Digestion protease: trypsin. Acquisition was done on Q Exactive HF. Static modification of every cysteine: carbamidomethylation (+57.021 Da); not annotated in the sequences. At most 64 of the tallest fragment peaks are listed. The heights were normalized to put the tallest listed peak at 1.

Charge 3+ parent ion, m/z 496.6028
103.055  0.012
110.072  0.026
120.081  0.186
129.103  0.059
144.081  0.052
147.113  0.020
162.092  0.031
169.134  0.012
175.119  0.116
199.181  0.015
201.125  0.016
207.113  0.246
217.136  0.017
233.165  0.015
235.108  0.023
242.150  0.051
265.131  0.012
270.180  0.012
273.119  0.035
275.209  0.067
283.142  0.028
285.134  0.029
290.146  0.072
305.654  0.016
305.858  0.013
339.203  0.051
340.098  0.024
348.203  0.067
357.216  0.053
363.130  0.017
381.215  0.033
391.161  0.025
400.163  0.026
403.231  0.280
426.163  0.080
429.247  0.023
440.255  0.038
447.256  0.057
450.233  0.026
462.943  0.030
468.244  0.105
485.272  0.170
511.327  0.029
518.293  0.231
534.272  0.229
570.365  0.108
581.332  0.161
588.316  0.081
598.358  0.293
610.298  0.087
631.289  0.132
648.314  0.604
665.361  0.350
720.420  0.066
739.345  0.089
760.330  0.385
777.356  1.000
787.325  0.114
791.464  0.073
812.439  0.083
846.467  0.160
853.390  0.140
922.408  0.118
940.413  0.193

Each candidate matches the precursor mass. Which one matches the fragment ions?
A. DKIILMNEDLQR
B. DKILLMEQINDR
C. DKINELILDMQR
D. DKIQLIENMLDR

D = DKIQLIENMLDR. How many b and y ions does each candidate match? 2 for A, 3 for B, 2 for C and 9 for D.

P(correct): 0.99
Assignments: y_1 (175.119) | int IQ (242.150) | y_2-NH3 (273.119) | y_2 (290.146) | b_3-H2O (339.203) | b_3 (357.216) | y_3 (403.231) | b_4-NH3 (468.244) | b_4 (485.272) | y_4 (534.272) | a_5 (570.365) | b_5-NH3 (581.332) | b_5 (598.358) | y_5-NH3 (631.289) | y_5 (648.314) | y_6-NH3 (760.330) | y_6 (777.356)